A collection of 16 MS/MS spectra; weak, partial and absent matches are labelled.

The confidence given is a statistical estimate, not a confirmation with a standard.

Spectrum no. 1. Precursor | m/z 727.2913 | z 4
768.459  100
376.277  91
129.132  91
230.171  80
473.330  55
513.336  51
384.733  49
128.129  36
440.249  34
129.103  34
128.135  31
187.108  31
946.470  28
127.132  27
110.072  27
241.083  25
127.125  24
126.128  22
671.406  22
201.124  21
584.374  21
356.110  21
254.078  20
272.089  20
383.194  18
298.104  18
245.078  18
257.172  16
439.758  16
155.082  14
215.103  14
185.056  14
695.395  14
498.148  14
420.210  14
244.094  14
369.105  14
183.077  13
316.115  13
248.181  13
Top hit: no confident match

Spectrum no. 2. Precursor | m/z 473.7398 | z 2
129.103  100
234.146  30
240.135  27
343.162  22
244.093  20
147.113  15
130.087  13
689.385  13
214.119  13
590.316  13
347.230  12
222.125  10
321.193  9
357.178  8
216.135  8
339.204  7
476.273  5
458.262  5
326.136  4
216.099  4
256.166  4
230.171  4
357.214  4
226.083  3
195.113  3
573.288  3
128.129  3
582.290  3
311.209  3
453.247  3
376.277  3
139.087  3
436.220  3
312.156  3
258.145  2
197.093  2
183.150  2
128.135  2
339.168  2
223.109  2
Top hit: YLRS(+79.97)LSK [0.60] / KY(+79.97)DIISK [0.10] / Y(+79.97)KVELSK [0.10]
Assignments (first sequence): 147.11 (y1 +K), 234.15 (y2 +S), 347.23 (y3 +L), 357.18 (b5(2+)), 129.10 (y1-H2O), 130.09 (y1-NH3), 216.14 (y2-H2O)

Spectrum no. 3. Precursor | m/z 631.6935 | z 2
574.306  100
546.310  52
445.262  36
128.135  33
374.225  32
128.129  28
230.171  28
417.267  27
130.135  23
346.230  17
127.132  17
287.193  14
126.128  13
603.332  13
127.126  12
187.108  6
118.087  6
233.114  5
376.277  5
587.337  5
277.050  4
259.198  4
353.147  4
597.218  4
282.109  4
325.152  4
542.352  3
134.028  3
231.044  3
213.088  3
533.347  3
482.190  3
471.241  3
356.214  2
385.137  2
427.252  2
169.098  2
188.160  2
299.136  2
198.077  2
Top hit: unassigned

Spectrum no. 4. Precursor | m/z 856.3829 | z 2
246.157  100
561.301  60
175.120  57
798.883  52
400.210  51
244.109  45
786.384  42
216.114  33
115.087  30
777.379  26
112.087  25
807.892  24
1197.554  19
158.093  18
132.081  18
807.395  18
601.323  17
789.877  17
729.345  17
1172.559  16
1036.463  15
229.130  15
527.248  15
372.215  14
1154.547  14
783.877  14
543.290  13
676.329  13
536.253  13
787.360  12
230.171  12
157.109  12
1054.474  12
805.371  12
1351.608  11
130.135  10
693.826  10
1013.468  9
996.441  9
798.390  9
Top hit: GWRPS(+79.97)SREDSVEAR [0.55] / GWRPSS(+79.97)REDSVEAR [0.45]
Positional isomers that this scan does not fully resolve.
Assignments (first sequence): 175.12 (y1 +R), 246.16 (y2 +A), 561.30 (y5 +SVE), 676.33 (y6 +D), 805.37 (y7 +E), 244.11 (b2 +GW), 400.21 (b3 +R), 157.11 (y1-H2O), 158.09 (y1-NH3), 229.13 (y2-NH3), 543.29 (y5-H2O), 787.36 (y7-H2O), 527.25 (b9-H3PO4(2+)), 216.11 (a2), 372.22 (a3), 807.40 (precursor-H3PO4(2+)), 112.09 (imm(R-NH3)), 807.89 (precursor-H3PO4(2+) iso1)

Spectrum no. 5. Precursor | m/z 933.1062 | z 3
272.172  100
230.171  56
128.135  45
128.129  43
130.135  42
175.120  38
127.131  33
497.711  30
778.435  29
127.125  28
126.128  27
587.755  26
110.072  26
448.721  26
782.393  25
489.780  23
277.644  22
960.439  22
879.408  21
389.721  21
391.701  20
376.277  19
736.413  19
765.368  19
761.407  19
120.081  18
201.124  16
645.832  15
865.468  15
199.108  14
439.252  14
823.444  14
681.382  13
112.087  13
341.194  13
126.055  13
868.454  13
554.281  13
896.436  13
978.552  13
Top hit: RRGS(+79.97)DIDNPTLTVTDISPPSRS(+79.97)PR [0.95]
Assignments: 175.12 (y1 +R), 272.17 (y2 +P), 765.37 (b6), 497.71 (b8(2+) +DN), 341.19 (y3-H3PO4), 681.38 (y6-H3PO4), 778.44 (y7-H3PO4), 389.72 (y7-H3PO4(2+)), 865.47 (y8-H3PO4), 978.55 (y9-H3PO4), 489.78 (y9-H3PO4(2+)), 439.25 (b4-H3PO4), 554.28 (b5-H3PO4), 277.64 (b5-H3PO4(2+)), 782.39 (b7-H3PO4), 391.70 (b7-H3PO4(2+)), 896.44 (b8-H3PO4), 448.72 (b8-H3PO4(2+)), 587.76 (b10-H2O(2+)), 199.11 (int PT), 201.12 (int TV), 112.09 (imm(R-NH3))

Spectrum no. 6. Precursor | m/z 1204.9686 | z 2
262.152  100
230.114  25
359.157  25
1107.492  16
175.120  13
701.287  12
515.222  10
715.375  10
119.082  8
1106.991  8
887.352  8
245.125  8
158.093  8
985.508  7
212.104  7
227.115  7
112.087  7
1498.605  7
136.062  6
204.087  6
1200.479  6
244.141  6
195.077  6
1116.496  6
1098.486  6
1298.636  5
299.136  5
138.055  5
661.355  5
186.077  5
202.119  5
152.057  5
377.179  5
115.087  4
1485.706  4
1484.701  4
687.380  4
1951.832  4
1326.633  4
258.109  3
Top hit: not identified

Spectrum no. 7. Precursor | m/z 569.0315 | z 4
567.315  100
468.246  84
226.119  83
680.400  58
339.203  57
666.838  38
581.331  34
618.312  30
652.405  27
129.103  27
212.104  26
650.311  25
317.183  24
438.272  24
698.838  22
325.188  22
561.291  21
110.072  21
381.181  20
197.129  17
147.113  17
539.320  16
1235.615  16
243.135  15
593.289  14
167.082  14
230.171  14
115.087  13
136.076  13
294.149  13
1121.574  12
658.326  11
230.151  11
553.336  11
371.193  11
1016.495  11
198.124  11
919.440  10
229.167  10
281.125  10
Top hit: no confident match

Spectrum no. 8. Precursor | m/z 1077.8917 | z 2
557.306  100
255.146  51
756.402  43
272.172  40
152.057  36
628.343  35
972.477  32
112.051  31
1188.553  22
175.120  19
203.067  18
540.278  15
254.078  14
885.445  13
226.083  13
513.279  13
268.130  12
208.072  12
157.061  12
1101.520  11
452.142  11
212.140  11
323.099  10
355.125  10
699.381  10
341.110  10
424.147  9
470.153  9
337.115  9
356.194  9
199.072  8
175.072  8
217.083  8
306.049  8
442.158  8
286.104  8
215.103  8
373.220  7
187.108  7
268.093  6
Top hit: SDVDS(+79.97)S(+79.97)SESESEGAAPSTPR [0.35] / SDVDS(+79.97)SS(+79.97)ESESEGAAPSTPR [0.30] / SDVDSS(+79.97)S(+79.97)ESESEGAAPSTPR [0.25]
Positional isomers that this scan does not fully resolve.
Assignments (first sequence): 175.12 (y1 +R), 272.17 (y2 +P), 373.22 (y3 +T), 557.31 (y5 +PS), 628.34 (y6 +A), 699.38 (y7 +A), 756.40 (y8 +G), 885.45 (y9 +E), 972.48 (y10 +S), 1101.52 (y11 +E), 1188.55 (y12 +S), 203.07 (b2 +SD), 255.15 (y2-NH3), 356.19 (y3-NH3), 540.28 (y5-NH3), 175.07 (a2), 187.11 (int DV-CO), 199.07 (int SE-H2O), 215.10 (int DV), 217.08 (int SE)

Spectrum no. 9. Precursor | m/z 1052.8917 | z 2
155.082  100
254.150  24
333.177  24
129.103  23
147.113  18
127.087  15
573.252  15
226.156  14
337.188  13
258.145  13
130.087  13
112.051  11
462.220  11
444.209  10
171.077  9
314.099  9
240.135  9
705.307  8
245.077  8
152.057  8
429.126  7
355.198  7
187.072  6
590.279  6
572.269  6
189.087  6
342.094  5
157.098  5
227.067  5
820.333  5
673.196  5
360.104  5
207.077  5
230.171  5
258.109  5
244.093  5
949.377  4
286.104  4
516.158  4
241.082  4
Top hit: PGVTSTS(+79.97)DSEDEDDQEGEK [0.30] / PGVTSTSDS(+79.97)EDEDDQEGEK [0.30] / PGVTS(+79.97)TSDSEDEDDQEGEK [0.25] / PGVTST(+79.97)SDSEDEDDQEGEK [0.15]
Positional isomers that this scan does not fully resolve.
Assignments (first sequence): 147.11 (y1 +K), 333.18 (y3 +GE), 462.22 (y4 +E), 590.28 (y5 +Q), 705.31 (y6 +D), 820.33 (y7 +D), 949.38 (y8 +E), 155.08 (b2 +PG), 254.15 (b3 +V), 355.20 (b4 +T), 129.10 (y1-H2O), 130.09 (y1-NH3), 258.15 (y2-H2O), 444.21 (y4-H2O), 572.27 (y5-H2O), 573.25 (y5-NH3), 337.19 (b4-H2O), 127.09 (a2), 226.16 (a3), 157.10 (int GV), 171.08 (int TS-H2O), 187.07 (int EG), 189.09 (int TS), 227.07 (int ED-H2O), 244.09 (int DQ), 245.08 (int ED), 258.11 (int QE), 342.09 (int DED-H2O), 360.10 (int DED)

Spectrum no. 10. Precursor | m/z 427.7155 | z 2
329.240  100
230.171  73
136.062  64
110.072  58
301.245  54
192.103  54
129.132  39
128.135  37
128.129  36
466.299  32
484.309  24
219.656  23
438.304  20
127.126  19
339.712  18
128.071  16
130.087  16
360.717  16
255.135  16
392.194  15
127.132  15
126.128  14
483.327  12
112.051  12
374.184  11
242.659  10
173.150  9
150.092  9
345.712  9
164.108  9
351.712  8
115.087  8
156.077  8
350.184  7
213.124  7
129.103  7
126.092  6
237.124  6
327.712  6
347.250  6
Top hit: no peptide assigned

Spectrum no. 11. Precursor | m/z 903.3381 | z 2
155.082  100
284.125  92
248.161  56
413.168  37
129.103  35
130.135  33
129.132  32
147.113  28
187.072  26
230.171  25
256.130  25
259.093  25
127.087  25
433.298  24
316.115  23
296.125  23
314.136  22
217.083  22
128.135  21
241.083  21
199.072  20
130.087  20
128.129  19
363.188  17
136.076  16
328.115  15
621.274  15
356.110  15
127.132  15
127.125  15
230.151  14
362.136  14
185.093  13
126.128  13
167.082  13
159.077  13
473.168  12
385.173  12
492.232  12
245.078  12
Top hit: no reliable match

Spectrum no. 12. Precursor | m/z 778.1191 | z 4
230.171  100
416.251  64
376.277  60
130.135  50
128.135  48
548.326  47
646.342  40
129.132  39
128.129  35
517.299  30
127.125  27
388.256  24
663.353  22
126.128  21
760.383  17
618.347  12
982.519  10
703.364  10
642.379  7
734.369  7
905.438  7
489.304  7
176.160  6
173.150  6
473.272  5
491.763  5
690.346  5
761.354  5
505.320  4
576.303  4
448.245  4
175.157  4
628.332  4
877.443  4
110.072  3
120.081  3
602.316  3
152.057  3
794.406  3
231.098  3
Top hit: none found

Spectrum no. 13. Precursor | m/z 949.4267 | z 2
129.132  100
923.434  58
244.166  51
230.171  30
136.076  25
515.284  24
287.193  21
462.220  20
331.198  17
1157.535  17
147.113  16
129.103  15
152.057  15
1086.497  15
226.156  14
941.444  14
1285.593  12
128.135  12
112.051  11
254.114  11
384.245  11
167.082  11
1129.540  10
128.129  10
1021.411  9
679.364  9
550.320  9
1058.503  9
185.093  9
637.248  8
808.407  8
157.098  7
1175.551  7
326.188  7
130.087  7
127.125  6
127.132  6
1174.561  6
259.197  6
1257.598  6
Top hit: none found

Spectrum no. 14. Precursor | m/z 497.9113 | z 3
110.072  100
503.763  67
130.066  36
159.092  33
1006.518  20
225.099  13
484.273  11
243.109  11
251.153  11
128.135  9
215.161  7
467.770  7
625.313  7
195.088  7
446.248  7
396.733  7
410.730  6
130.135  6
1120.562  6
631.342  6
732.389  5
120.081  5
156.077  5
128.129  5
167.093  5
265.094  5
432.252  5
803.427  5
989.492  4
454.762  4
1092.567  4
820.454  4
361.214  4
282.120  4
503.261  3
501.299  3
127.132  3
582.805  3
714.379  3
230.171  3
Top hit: no confident match

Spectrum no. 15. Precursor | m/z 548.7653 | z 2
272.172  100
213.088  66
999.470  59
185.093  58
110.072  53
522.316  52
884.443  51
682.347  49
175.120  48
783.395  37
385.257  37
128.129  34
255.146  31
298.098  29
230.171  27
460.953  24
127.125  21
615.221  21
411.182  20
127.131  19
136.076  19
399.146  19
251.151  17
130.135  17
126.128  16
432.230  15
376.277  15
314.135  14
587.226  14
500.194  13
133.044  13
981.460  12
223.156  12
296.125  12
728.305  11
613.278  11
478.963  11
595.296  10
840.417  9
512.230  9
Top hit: no reliable match

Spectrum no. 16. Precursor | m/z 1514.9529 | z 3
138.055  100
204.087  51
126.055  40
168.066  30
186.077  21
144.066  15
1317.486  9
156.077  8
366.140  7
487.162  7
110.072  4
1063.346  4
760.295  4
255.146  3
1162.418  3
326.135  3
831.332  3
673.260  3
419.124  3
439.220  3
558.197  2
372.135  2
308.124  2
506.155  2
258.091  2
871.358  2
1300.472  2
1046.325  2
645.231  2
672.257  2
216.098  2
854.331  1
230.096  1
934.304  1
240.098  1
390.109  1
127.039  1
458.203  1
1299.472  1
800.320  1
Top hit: unassigned

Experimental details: The biological source of the sample is Mus musculus.